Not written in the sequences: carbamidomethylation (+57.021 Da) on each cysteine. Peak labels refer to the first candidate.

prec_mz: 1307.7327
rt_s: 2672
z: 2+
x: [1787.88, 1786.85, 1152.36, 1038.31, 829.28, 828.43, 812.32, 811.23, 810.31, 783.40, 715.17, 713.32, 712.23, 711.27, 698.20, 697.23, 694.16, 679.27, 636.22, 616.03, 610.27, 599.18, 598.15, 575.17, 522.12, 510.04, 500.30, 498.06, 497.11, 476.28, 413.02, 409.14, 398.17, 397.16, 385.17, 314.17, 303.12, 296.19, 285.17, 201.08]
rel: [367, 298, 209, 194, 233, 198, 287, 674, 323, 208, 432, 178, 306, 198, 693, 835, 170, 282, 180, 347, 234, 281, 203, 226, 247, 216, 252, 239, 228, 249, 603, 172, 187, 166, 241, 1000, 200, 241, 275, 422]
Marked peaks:
| m/z | ion |
|---|---|
| 476.28 | y4 |
| 575.17 | y5 |
| 1786.85 | y16 |
| 201.08 | b2 |
| 314.17 | b3 |
| 500.30 | b5 |
| 715.17 | b7 |
| 828.43 | b8 |
| 296.19 | b3-H2O |
| 697.23 | b7-H2O |
| 810.31 | b8-H2O |
| 385.17 | a4 |
| 1787.88 | y16 M+1 |
Putative IDs:
* AEIVSNTIPVVLLIDTFDVVTLDK (high, 90%)
Calculated mass: 2613.4517 Da; From protein: Hpr1 (Hpr1, Q9VNI8); Residues: 92-115; Protein's organism: Drosophila melanogaster; Measured neutral mass: 2613.451 Da; Order taken from the database: A1-E2, V4-S5, N6-T7, P9-V19, T21-K24

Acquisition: Species listed for the study: Drosophila melanogaster and Homo sapiens. Recorded for this sample: strain: S2. Protease: trypsin. The mass spectrometer used for acquisition was Orbitrap Fusion. Fragment masses are of low resolution, good to about 0.5 m/z.